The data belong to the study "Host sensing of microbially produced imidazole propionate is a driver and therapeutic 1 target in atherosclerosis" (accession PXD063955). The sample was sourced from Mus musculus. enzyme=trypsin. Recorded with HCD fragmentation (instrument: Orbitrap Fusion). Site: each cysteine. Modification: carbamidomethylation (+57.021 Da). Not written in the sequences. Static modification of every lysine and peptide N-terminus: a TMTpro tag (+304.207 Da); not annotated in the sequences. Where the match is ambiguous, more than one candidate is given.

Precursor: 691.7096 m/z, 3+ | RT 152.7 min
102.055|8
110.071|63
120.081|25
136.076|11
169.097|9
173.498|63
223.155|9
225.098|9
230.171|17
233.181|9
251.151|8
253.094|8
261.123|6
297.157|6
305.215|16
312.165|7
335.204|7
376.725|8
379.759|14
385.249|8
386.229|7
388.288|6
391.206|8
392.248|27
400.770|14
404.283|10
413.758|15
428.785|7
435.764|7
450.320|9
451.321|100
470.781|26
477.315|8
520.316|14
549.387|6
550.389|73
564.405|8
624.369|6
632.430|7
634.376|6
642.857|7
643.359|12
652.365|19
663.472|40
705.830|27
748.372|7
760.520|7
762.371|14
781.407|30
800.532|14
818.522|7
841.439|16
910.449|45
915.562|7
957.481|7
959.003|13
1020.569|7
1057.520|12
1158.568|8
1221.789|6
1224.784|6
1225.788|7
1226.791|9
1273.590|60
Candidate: SPYQ(deam)EFTDHLVK
How sure: high, 99%
PTMs: deamidation on Q4 | Intensity explained: 63% | Cleavages seen: 10 of 11 | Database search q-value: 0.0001 | Protein: Small ribosomal subunit protein uS5 (Rps2, P25444) | Protein's organism: Mus musculus | Measured neutral mass: 2072.107 Da | Order not shown by the fragments: P2-Y3
Explained peaks: 451.32 -> y(1) +K, 550.39 -> y(2) +V, 663.47 -> y(3) +L, 800.53 -> y(4) +H, 400.77 -> y(4)++, 915.56 -> y(5) +D, 841.44 -> y(11)++, 392.25 -> b(1) +S, 652.37 -> b(3) +PY, 781.41 -> b(4) +Q(deam), 910.45 -> b(5) +E, 1057.52 -> b(6) +F, 1158.57 -> b(7) +T, 1273.59 -> b(8) +D, 705.83 -> b(9)++ +H, 762.37 -> b(10)++ +L, 624.37 -> a(3), 223.16 -> int(HL-CO), 225.10 -> int(DH-CO), 251.15 -> int(HL), 253.09 -> int(DH), 261.12 -> int(PY), 102.06 -> Imm-E, 110.07 -> Imm-H, 120.08 -> Imm-F, 136.08 -> Imm-Y, 305.22 -> cleaved tag